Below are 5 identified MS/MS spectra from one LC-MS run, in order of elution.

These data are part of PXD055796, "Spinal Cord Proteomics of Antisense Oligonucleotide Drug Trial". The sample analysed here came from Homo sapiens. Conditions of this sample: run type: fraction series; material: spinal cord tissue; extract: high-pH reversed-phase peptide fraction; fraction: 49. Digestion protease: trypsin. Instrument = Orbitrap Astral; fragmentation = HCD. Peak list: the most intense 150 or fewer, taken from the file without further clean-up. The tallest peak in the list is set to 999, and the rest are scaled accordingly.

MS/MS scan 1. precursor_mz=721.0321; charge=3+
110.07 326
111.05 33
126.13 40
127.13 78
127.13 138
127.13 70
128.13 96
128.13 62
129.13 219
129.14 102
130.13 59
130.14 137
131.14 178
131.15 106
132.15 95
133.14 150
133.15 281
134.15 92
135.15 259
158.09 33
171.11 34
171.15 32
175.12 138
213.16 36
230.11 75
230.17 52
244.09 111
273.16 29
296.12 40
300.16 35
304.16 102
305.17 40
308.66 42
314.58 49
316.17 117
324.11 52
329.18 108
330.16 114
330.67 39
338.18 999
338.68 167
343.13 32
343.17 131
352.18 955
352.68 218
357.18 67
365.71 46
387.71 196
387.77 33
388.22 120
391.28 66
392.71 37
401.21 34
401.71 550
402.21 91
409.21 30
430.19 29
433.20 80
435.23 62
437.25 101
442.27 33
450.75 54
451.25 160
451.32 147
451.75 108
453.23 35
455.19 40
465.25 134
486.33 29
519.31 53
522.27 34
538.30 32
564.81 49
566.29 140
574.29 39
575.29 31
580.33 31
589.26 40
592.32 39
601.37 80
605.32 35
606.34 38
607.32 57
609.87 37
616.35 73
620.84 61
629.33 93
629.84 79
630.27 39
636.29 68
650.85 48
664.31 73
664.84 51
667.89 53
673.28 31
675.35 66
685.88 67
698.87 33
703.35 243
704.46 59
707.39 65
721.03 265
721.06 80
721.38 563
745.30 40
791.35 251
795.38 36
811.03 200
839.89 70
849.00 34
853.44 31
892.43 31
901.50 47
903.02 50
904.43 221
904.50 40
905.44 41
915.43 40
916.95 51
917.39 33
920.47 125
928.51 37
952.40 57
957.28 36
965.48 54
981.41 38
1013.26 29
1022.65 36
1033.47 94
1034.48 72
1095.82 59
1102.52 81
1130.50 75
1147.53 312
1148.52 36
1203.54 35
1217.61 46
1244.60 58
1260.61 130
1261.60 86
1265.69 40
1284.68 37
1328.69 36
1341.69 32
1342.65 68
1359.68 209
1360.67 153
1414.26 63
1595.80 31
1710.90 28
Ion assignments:
175.12 → y1
304.16 → y2
433.20 → y3
791.35 → y6
904.43 → y7
1033.47 → y8
1147.53 → y9
1260.61 → y10
1359.68 → y11
1595.80 → y13
465.25 → b1
566.29 → b2
703.35 → b3
352.18 → b3 2+
401.71 → b4 2+
901.50 → b5
451.25 → b5 2+
564.81 → b7 2+
629.33 → b8 2+
685.88 → b9 2+
158.09 → y1-NH3
673.28 → y5-NH3
1130.50 → y9-NH3
1341.69 → y11-H2O
1342.65 → y11-NH3
343.17 → b3-H2O 2+
392.71 → b4-H2O 2+
1710.90 → b12-H2O
920.47 → b13-H2O 2+
437.25 → a1
538.30 → a2
675.35 → a3
721.03 → parent 3+
213.16 → internal VI
230.11 → internal TQ
244.09 → internal NE
338.18 → internal THV
357.18 → internal INE
110.07 → H immonium
126.13 → tag reporter
127.13 → tag reporter
127.13 → tag reporter
127.13 → tag reporter
128.13 → tag reporter
128.13 → tag reporter
129.13 → tag reporter
129.14 → tag reporter
130.13 → tag reporter
130.14 → tag reporter
131.14 → tag reporter
131.15 → tag reporter
132.15 → tag reporter
133.14 → tag reporter
133.15 → tag reporter
134.15 → tag reporter
135.15 → tag reporter
305.17 → y2 13C
352.68 → b3 2+ 13C
402.21 → b4 2+ 13C
451.75 → b5 2+ 13C
905.44 → y7 13C
1034.48 → y8 13C
1360.67 → y11 13C
Shortlist:
#1 (+304.21)-C(+57.02)THVVINEITQEEER: near certain, 99%
Mass error: -2.8 ppm | Explained intensity: 64% | Backbone bonds with an ion: 12 of 14 | Observed mass: 2160.074 Da | Order taken from the database: T10-E12

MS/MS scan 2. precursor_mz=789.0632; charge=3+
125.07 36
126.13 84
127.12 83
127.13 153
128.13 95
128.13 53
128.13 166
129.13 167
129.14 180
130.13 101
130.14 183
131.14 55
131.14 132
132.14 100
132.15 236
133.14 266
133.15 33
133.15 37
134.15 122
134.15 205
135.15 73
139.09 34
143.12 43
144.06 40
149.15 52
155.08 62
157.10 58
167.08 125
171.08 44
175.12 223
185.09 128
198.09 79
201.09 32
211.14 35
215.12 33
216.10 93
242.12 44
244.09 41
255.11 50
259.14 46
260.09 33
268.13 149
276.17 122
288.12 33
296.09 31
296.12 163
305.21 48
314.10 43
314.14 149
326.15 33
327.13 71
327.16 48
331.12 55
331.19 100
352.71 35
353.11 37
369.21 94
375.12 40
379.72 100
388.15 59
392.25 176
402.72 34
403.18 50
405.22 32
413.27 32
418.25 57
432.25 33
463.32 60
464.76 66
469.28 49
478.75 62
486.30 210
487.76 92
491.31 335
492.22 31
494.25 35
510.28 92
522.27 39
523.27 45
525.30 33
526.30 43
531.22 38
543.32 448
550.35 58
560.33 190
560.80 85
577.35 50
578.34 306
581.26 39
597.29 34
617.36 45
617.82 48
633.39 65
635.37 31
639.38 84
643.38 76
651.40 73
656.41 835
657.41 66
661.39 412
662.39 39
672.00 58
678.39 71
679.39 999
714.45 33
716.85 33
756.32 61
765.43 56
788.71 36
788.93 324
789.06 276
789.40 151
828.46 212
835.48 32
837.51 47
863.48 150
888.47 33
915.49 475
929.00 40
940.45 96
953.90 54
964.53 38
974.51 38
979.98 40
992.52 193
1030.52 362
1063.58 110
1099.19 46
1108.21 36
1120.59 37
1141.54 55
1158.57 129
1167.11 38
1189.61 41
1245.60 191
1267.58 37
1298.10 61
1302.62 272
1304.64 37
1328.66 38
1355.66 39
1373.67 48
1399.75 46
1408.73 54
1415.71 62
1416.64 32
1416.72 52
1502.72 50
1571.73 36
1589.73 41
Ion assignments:
175.12 → y1
276.17 → y2
486.30 → y4
543.32 → y5
656.41 → y6
828.46 → y8
915.49 → y9
1030.52 → y10
1158.57 → y11
1245.60 → y12
1302.62 → y13
1373.67 → y14
1502.72 → y15
1589.73 → y16
392.25 → b1
491.31 → b2
578.34 → b3
679.39 → b4
863.48 → b6
992.52 → b7
1120.59 → b9
259.14 → y2-NH3
469.28 → y4-NH3
526.30 → y5-NH3
639.38 → y6-NH3
1141.54 → y11-NH3
1355.66 → y14-H2O
1571.73 → y16-H2O
560.33 → b3-H2O
661.39 → b4-H2O
974.51 → b7-H2O
1189.61 → b10-H2O
463.32 → a2
550.35 → a3
651.40 → a4
835.48 → a6
789.06 → parent 3+
155.08 → internal GP
157.10 → internal PS-CO
167.08 → internal PS-H2O
185.09 → internal PS
198.09 → internal SQ-H2O
201.09 → internal EA
211.14 → internal PL
216.10 → internal SQ
244.09 → internal QD
260.09 → internal DSG
288.12 → internal SEA
296.12 → internal PSE-H2O
314.14 → internal PSE
331.12 → internal SQD
369.21 → internal GPLT
375.12 → internal DSGD
388.15 → internal GSQD
305.21 → cleaved tag
126.13 → tag reporter
127.12 → tag reporter
127.13 → tag reporter
128.13 → tag reporter
128.13 → tag reporter
128.13 → tag reporter
129.13 → tag reporter
129.14 → tag reporter
130.13 → tag reporter
130.14 → tag reporter
131.14 → tag reporter
131.14 → tag reporter
132.14 → tag reporter
132.15 → tag reporter
133.14 → tag reporter
133.15 → tag reporter
133.15 → tag reporter
134.15 → tag reporter
134.15 → tag reporter
135.15 → tag reporter
657.41 → y6 13C
662.39 → b4-H2O 13C
Shortlist:
#1 (+304.21)-SVSTPSEAGSQDSGDLGPLTR: near certain, 99%
Mass error: -2.2 ppm | Explained intensity: 73% | Backbone bonds with an ion: 18 of 20 | Observed mass: 2364.168 Da | Order taken from the database: G14-D15, P18-L19

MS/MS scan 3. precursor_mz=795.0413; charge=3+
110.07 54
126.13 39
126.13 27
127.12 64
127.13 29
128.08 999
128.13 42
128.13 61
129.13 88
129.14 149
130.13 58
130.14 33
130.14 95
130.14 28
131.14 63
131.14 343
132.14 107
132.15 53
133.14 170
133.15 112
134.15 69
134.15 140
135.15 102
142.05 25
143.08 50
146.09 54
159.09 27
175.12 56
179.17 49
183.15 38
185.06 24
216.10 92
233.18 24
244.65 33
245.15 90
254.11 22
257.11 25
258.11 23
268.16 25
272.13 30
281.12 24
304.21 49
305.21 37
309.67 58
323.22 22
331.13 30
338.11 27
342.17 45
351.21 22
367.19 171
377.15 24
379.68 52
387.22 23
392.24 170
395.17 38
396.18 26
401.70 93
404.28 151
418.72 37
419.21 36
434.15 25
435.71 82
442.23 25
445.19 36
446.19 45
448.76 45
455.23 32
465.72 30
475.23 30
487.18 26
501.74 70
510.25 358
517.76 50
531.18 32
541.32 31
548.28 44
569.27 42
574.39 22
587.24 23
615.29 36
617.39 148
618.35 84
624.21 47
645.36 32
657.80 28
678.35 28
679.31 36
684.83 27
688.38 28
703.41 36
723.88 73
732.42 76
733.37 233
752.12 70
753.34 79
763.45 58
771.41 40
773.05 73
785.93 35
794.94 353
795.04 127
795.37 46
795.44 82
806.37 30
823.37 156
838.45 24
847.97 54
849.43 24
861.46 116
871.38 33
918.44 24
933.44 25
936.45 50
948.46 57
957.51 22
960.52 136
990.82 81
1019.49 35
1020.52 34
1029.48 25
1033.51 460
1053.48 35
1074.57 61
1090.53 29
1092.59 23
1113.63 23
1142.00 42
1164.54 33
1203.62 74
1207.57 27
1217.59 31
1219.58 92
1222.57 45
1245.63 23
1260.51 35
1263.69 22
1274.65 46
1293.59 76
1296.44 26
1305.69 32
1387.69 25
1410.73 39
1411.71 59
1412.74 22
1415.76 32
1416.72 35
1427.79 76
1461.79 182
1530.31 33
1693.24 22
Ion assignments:
175.12 → y1
548.28 → y5
679.31 → y6
823.37 → y8
936.45 → y9
1033.51 → y10
1164.54 → y11
1293.59 → y12
392.24 → b1
618.35 → b3
733.37 → b4
948.46 → b6
1019.49 → b7
1090.53 → b8
1219.58 → b9
272.13 → y2-NH3
918.44 → y9-H2O
268.16 → internal PIG
377.15 → internal GSMT
305.21 → cleaved tag
126.13 → tag reporter
126.13 → tag reporter
127.12 → tag reporter
127.13 → tag reporter
128.13 → tag reporter
128.13 → tag reporter
129.13 → tag reporter
129.14 → tag reporter
130.13 → tag reporter
130.14 → tag reporter
130.14 → tag reporter
130.14 → tag reporter
131.14 → tag reporter
131.14 → tag reporter
132.14 → tag reporter
132.15 → tag reporter
133.14 → tag reporter
133.15 → tag reporter
134.15 → tag reporter
134.15 → tag reporter
135.15 → tag reporter
Shortlist:
#1 (+304.21)-SPEDSQAAEMPIGSMTASNR: near certain, 99%
Mass error: -4.0 ppm | Explained intensity: 35% | Backbone bonds with an ion: 13 of 19 | Observed mass: 2382.102 Da | Order taken from the database: P2-E3, S5-Q6, G13-S14, T16-N19

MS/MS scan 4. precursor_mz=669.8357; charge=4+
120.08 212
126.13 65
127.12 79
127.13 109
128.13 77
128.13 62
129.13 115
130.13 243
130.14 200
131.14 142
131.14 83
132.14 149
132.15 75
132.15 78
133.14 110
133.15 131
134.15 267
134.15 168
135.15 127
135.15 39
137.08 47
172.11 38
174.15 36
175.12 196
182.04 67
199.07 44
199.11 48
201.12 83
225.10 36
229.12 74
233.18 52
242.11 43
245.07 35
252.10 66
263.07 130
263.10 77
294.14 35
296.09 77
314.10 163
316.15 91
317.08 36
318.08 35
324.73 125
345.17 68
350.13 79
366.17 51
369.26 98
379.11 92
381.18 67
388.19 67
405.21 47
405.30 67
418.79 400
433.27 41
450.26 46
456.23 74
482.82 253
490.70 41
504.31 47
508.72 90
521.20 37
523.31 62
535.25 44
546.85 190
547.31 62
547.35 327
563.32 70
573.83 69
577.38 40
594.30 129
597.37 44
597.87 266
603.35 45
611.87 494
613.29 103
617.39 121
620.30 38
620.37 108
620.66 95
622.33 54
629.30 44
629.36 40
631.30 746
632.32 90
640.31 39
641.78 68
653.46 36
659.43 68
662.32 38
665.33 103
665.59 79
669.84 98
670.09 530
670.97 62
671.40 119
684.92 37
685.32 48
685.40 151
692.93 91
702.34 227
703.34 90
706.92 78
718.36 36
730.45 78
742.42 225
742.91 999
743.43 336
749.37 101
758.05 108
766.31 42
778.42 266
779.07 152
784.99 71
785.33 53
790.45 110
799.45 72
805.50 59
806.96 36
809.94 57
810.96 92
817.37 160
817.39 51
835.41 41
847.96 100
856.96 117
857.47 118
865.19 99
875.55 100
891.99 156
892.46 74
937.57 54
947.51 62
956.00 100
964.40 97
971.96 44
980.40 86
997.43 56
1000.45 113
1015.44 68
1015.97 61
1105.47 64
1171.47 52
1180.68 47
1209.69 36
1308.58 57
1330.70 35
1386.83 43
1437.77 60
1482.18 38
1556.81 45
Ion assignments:
175.12 → y1
405.21 → y3
631.30 → y5
316.15 → y5 2+
702.34 → y6
817.37 → y7
964.40 → y8
369.26 → b1 2+
418.79 → b2 2+
482.82 → b3 2+
547.35 → b4 2+
611.87 → b5 2+
685.40 → b6 2+
742.91 → b7 2+
799.45 → b8 2+
856.96 → b9 2+
613.29 → y5-H2O
685.32 → y6-NH3
603.35 → b5-NH3 2+
790.45 → b8-H2O 2+
847.96 → b9-H2O 2+
665.33 → parent-H2O 4+
665.59 → parent-NH3 4+
669.84 → parent 4+
229.12 → internal DI
263.07 → internal DM(+15.99)
263.10 → internal FD
120.08 → F immonium
126.13 → tag reporter
127.12 → tag reporter
127.13 → tag reporter
128.13 → tag reporter
128.13 → tag reporter
129.13 → tag reporter
130.13 → tag reporter
130.14 → tag reporter
131.14 → tag reporter
131.14 → tag reporter
132.14 → tag reporter
132.15 → tag reporter
132.15 → tag reporter
133.14 → tag reporter
133.15 → tag reporter
134.15 → tag reporter
134.15 → tag reporter
135.15 → tag reporter
135.15 → tag reporter
703.34 → y6 13C
857.47 → b9 2+ 13C
Shortlist:
#1 (+304.21)-K(+304.21)VQEEFDIDM(+15.99)DAPETER: near certain, 99%
Mass error: -4.1 ppm | Explained intensity: 50% | Backbone bonds with an ion: 14 of 16 | Observed mass: 2675.314 Da | Order taken from the database: P13-E14, T15-E16

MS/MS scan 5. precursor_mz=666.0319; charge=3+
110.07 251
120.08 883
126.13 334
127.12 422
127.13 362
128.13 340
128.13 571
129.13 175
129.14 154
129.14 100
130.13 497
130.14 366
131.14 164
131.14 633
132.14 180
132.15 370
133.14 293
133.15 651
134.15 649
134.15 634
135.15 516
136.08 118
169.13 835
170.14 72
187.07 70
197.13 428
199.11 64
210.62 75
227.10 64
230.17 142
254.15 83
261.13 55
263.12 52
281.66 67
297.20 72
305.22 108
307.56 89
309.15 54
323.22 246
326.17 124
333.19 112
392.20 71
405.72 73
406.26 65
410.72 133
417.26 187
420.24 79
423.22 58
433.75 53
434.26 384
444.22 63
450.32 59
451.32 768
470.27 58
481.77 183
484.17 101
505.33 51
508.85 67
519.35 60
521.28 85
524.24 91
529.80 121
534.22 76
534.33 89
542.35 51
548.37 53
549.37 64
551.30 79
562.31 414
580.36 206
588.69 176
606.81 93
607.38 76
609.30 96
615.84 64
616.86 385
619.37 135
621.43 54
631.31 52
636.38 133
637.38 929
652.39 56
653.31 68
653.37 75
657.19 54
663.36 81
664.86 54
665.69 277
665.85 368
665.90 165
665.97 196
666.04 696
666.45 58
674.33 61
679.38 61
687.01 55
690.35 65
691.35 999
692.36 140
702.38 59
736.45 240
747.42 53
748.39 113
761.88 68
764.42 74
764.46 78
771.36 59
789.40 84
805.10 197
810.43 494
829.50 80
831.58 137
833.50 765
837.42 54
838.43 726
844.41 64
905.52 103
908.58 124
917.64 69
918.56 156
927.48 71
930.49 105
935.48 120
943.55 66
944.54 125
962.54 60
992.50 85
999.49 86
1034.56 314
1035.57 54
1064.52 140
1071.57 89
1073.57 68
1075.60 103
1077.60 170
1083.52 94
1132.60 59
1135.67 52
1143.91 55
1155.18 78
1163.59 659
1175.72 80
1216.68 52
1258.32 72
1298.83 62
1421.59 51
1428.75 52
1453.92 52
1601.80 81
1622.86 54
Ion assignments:
451.32 → y1
580.36 → y2
637.38 → y3
736.45 → y4
833.50 → y5
417.26 → y5 2+
962.54 → y6
481.77 → y6 2+
653.37 → y9 2+
434.26 → b1
562.31 → b2
691.35 → b3
838.43 → b4
935.48 → b5
1034.56 → b6
1163.59 → b7
619.37 → y3-H2O
944.54 → y6-H2O
674.33 → b3-NH3
406.26 → a1
534.33 → a2
663.36 → a3
810.43 → a4
169.13 → internal PV-CO
197.13 → internal PV
199.11 → internal EP-CO
227.10 → internal EP
254.15 → internal PVG
326.17 → internal PVE
423.22 → internal PVEP
120.08 → F immonium
305.22 → cleaved tag
126.13 → tag reporter
127.12 → tag reporter
127.13 → tag reporter
128.13 → tag reporter
128.13 → tag reporter
129.13 → tag reporter
129.14 → tag reporter
129.14 → tag reporter
130.13 → tag reporter
130.14 → tag reporter
131.14 → tag reporter
131.14 → tag reporter
132.14 → tag reporter
132.15 → tag reporter
133.14 → tag reporter
133.15 → tag reporter
134.15 → tag reporter
134.15 → tag reporter
135.15 → tag reporter
170.14 → internal PV-CO 13C
692.36 → b3 13C
1035.57 → b6 13C
Shortlist:
#1 (+304.21)-EQEFPVEPVGEK(+304.21): near certain, 99%
Mass error: -3.6 ppm | Explained intensity: 66% | Backbone bonds with an ion: 11 of 11 | Observed mass: 1995.074 Da | Order taken from the database: none